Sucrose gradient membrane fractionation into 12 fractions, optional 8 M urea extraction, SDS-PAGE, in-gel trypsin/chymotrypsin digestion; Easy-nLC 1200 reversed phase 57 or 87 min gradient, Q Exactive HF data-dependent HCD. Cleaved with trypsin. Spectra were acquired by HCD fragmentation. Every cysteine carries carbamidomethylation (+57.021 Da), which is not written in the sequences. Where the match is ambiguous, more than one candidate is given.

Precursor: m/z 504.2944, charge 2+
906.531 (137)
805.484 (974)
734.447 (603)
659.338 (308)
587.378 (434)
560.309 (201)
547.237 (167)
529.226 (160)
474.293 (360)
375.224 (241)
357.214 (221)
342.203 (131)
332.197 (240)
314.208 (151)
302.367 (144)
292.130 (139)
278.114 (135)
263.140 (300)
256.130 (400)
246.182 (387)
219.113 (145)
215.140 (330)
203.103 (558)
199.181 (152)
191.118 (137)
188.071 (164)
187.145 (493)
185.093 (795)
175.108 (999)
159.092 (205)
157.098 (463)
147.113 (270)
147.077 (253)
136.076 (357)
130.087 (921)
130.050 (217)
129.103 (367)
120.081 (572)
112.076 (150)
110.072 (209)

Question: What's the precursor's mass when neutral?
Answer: Evaluating 2 × (m/z − 1.00728) gives 1006.574 Da.

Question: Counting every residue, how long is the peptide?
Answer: Its length is 9 residues.

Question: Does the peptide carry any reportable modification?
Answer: No, nothing to report.

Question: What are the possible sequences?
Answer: TTAFLVEVK
P(correct): 99%

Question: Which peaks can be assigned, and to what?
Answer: imm F (120.081), y1-H2O (129.103), y1-NH3 (130.087), y1 (147.113), a2 (175.108), b2-H2O (185.093), internal AF-CO (191.118), b2 (203.103), internal AF (219.113), y2 (246.182), b3-H2O (256.130), internal AFL (332.197), internal LVE (342.203), y3-H2O (357.214), y3 (375.224), y4 (474.293), y5 (587.378), y6 (734.447), y7 (805.484), y8 (906.531)

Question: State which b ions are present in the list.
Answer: b2.

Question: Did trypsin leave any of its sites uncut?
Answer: There are none.